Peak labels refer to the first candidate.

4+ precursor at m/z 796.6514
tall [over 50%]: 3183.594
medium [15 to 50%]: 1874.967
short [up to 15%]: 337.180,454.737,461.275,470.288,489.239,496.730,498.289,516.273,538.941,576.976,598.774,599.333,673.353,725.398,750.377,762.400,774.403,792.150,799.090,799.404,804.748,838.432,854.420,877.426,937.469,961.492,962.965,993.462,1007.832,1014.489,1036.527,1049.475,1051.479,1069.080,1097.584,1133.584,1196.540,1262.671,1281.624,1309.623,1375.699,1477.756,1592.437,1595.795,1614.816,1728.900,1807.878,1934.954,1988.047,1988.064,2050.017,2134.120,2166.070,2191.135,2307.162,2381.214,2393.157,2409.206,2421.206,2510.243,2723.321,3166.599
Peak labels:
- y4, 461.275
- y6, 673.353
- y6++, 337.180
- y7, 774.403
- y8, 937.469
- y9, 1036.527
- y10, 1133.584
- y13, 1477.756
- y14, 1614.816
- y14+++, 538.941
- y16, 1874.967
- y17, 1988.047
- y20, 2307.162
- b4, 498.289
- b5, 599.333
- b6, 762.400
- b7, 877.426
- b8++, 496.730
- b9, 1049.475
- b10, 1196.540
- b10++, 598.774
- b11, 1309.623
- b15, 1807.878
- b23, 2723.321
- y14-NH3++, 799.404
- b20-NH3, 2393.157
- a4, 470.288
- a11, 1281.624
- precursor-H2O++++, 792.150
- precursor, 3183.594
Proposed sequence: RMPITYDN[+0.9840]GFLFIHTDKPVYTPDQSVK (confidence 99%)
Modified residues: deamidation on N8
Molecular formula: C146H219N35O43S
Calculated monoisotopic mass: 3182.5747 Da
Error: +0.6 ppm
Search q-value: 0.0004
Organism: Homo sapiens
Precursor neutral mass: 3182.576 Da
Order taken from the database: R1-I4, F12-I13, D16-K17, P22-D23, Q24-K27

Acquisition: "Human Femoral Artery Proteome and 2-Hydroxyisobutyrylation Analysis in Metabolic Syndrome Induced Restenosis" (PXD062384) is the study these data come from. Origin (species): Homo sapiens. Proteins were proteolysed with trypsin. Mass spectrometer used: timsTOF Pro. Note that fragments of known charge are reported as if singly charged.